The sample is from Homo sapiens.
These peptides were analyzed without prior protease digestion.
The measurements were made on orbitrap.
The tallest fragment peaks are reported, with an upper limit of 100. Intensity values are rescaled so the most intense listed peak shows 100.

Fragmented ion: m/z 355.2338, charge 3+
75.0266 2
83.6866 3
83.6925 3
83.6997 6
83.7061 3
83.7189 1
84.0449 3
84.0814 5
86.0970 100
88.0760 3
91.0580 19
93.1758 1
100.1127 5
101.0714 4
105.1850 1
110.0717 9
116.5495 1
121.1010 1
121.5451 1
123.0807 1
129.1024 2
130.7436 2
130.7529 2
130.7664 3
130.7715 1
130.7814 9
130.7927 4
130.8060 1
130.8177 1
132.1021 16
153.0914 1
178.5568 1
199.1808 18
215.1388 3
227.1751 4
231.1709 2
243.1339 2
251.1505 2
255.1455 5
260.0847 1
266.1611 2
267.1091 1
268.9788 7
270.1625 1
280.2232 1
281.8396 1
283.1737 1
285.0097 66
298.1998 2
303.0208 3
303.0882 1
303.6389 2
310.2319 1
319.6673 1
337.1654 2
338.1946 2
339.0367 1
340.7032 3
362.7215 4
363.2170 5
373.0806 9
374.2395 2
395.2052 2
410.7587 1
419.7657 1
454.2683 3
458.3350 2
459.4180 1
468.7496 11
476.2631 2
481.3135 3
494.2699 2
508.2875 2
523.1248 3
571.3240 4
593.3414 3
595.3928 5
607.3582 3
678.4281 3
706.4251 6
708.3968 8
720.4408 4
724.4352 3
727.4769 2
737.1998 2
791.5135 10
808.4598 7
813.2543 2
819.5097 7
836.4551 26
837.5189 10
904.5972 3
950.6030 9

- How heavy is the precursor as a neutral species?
  Subtract 1.00728 from the m/z and multiply the result by 3: 1062.680 Da.

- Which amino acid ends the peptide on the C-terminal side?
  It is leucine or isoleucine (L/I).

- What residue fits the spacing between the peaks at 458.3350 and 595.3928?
  The interval measures 137.0578 and matches histidine (H), residue mass 137.0589.

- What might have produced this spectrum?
  ILLEHKVVL
Conf.: 0.99
Runners-up: -

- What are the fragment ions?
  84.04  immonium E-H2O
84.08  immonium K-NH3
86.10  immonium L/I
110.07  immonium H
132.10  y1
199.18  a2
227.18  b2
231.17  y2
298.20  y5^2
362.72  y6^2
395.21  internal EHK
458.34  y4
494.27  internal EHKV
508.29  internal LEHK
595.39  y5
706.43  y6-H2O
724.44  y6
819.51  y7-H2O
837.52  y7
950.60  y8

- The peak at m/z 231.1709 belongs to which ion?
  m/z 231.1709 corresponds to y2, i.e. the last 2 residues (VL), charge 1+.